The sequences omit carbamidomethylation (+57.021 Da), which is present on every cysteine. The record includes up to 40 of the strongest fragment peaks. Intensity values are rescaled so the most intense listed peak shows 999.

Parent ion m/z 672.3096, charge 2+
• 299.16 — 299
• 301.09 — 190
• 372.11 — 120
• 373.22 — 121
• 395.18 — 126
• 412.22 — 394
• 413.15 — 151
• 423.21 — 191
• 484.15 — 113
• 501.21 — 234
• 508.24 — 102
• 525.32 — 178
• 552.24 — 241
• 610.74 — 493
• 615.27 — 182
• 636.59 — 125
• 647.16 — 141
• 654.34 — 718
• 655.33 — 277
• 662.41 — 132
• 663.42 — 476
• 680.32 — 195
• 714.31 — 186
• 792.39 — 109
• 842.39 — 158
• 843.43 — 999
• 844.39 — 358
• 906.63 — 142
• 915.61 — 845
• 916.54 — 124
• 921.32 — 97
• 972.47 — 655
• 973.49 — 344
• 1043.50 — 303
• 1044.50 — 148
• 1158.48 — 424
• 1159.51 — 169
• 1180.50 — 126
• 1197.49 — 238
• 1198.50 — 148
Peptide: ANDAEYQEYIK 99%
Modifications: none
Error: +0.4 ppm
Protein's organism: Chlamydomonas reinhardtii
Observed mass: 1342.605 Da
Residues the ladder does not order: A1-N2, Y9-I10
Assigned peaks:
301.09  b3
372.11  b4
423.21  y3
484.15  b5-NH3
501.21  b5
552.24  y4
647.16  b6-NH3
662.41  y5-H2O
663.42  precursor-H2O++
680.32  y5
792.39  b7
843.43  y6
844.39  y6 13C
921.32  b8
972.47  y7
973.49  y7 13C
1043.50  y8
1044.50  y8 13C
1158.48  y9
1159.51  y9 13C
1180.50  b10-NH3
1197.49  b10
1198.50  b10 13C

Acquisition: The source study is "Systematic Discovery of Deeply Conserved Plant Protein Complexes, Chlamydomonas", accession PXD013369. The sample was obtained from Chlamydomonas reinhardtii. Sample details: run type: fraction series; material: whole cells; fraction: 50. The proteins had been digested by trypsin. Peptides were fragmented with CID. Fragment masses are of low resolution, good to about 0.5 m/z.